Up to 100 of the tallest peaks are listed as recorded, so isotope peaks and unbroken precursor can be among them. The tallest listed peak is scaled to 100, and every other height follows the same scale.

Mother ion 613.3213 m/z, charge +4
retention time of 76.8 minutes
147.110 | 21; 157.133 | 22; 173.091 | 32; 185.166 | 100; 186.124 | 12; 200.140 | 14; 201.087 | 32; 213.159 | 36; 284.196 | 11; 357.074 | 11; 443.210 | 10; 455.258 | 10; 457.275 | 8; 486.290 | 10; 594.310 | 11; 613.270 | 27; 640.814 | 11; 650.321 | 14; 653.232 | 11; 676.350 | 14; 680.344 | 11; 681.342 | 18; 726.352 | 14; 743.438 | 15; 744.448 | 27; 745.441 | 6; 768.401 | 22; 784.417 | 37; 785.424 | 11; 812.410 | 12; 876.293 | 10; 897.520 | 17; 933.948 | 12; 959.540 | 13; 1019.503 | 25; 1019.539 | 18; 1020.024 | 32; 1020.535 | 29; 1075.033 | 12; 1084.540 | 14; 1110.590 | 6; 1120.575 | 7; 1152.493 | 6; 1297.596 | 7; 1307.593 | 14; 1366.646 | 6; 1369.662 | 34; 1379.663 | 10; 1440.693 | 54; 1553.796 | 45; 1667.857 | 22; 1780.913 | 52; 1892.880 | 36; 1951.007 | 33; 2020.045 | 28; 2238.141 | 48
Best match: VLAESGLNIIAATSLTDAAQQVVK, carrying a potassium ion in place of a proton (+37.956 Da) at an undetermined site
Chance of being right: 40%
Lower-ranked matches: something else, probability 60%
Marked peaks:
147.11 y1
743.44 y7
1369.66 y13
1440.69 y14
1553.80 y15
1780.91 y17
1951.01 y19
1019.54 y20²⁺
2238.14 y22
213.16 b2
284.20 b3
784.42 b8
897.52 b9
640.81 y12-H2O²⁺
768.40 y15-H2O²⁺
2020.05 y20-H2O
1075.03 y21-H2O²⁺
185.17 a2
173.09 int AT
201.09 int AE
455.26 int QQVV
785.42 b8 iso1

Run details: Enzyme used for proteolysis: trypsin. The instrument used was Orbitrap Fusion.